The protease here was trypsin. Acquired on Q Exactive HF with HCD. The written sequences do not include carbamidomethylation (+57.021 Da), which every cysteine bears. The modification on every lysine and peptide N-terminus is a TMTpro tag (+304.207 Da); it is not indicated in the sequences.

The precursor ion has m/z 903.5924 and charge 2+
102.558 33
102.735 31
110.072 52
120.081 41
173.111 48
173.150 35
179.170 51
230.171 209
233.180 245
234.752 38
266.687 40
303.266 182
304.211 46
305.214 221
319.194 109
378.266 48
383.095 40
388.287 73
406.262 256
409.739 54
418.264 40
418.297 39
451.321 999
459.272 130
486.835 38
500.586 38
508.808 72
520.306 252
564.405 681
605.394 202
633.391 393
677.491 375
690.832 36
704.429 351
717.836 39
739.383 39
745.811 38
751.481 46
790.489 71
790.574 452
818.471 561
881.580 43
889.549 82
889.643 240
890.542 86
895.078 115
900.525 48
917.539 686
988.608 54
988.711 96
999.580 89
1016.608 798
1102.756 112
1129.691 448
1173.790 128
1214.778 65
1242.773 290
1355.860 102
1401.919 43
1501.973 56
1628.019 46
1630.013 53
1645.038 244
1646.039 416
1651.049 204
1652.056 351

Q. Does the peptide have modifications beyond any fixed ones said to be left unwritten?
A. No reportable modification.

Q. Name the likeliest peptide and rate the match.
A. TNLANVVLLLK (confidence 99%)

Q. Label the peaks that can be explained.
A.
| m/z | ion |
|---|---|
| 305.21 | whole tag |
| 378.27 | a1 |
| 406.26 | b1 |
| 451.32 | y1 |
| 520.31 | b2 |
| 564.41 | y2 |
| 605.39 | a3 |
| 633.39 | b3 |
| 677.49 | y3 |
| 704.43 | b4 |
| 790.57 | y4 |
| 818.47 | b5 |
| 889.55 | a6 |
| 889.64 | y5 |
| 895.08 | parent-NH3^2 |
| 917.54 | b6 |
| 988.61 | a7 |
| 988.71 | y6 |
| 999.58 | b7-NH3 |
| 1016.61 | b7 |
| 1102.76 | y7 |
| 1129.69 | b8 |
| 1173.79 | y8 |
| 1214.78 | a9 |
| 1242.77 | b9 |
| 1355.86 | b10 |

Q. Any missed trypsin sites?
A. None.

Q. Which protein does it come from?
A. Pre-mRNA-splicing factor ATP-dependent RNA helicase PRP16 (DHX38, Q92620), residues 889 to 899.